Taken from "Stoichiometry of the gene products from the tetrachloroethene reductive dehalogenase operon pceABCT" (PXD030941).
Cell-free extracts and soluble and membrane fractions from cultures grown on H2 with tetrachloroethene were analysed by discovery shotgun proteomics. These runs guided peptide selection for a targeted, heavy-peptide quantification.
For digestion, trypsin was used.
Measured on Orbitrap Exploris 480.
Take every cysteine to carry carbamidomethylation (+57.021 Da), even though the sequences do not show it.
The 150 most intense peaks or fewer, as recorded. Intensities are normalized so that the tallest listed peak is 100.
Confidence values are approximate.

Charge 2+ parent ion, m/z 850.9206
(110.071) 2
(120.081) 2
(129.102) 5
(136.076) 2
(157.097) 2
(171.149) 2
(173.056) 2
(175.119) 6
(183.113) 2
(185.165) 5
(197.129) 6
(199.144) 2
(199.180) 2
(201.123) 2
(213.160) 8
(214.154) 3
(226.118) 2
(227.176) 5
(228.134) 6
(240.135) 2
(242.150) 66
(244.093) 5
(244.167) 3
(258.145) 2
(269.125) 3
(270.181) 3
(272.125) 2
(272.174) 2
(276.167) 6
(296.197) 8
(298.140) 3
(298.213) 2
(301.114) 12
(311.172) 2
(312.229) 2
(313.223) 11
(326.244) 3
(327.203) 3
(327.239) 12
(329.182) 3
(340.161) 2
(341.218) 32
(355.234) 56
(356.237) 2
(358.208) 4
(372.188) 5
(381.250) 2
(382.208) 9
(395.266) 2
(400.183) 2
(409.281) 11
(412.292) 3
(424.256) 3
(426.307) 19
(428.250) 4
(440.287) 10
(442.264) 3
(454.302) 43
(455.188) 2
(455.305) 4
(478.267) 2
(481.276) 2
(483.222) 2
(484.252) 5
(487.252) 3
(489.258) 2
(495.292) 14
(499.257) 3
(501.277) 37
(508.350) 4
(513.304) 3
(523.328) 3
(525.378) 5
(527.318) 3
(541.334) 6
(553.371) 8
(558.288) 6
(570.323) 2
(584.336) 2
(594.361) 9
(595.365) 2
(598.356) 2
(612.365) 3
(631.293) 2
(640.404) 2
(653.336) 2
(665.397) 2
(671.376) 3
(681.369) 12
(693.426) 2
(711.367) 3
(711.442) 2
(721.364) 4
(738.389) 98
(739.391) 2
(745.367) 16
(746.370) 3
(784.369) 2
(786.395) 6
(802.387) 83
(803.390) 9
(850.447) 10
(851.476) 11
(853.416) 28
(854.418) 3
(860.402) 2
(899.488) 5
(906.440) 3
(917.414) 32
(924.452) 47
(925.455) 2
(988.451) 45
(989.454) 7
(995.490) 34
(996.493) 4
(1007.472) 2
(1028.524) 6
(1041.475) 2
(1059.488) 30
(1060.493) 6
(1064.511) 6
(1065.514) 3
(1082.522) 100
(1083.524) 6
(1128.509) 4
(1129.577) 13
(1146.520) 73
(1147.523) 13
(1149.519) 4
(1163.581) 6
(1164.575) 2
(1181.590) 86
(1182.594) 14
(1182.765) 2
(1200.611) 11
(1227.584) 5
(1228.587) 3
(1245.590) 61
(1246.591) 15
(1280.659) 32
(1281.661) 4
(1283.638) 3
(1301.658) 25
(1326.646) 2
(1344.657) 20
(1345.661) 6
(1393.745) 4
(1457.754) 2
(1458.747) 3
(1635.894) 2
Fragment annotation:
129.102	y1-H2O
173.056	b2
244.093	b3
244.167	y2
301.114	b4
358.208	y3
372.188	a5
400.183	b5
483.222	b6-H2O
487.252	y4
558.288	y5
671.376	y6
786.395	y7
899.488	y8
1028.524	y9
1129.577	y10
1200.611	y11
1283.638	y12-H2O
1301.658	y12
1457.754	y14
1458.747	y14 iso1
Top hit: DGAGVTATELDIAENPK
Confidence: high, 90%
PTMs: none | Molecular formula: C71H117N19O29 | Monoisotopic mass: 1699.8265 Da | Explained intensity: 8% | Cleavages seen: 14 of 16 | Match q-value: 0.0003 | Measured neutral mass: 1699.827 Da | Stretches of unproven order: D1-G2, P16-K17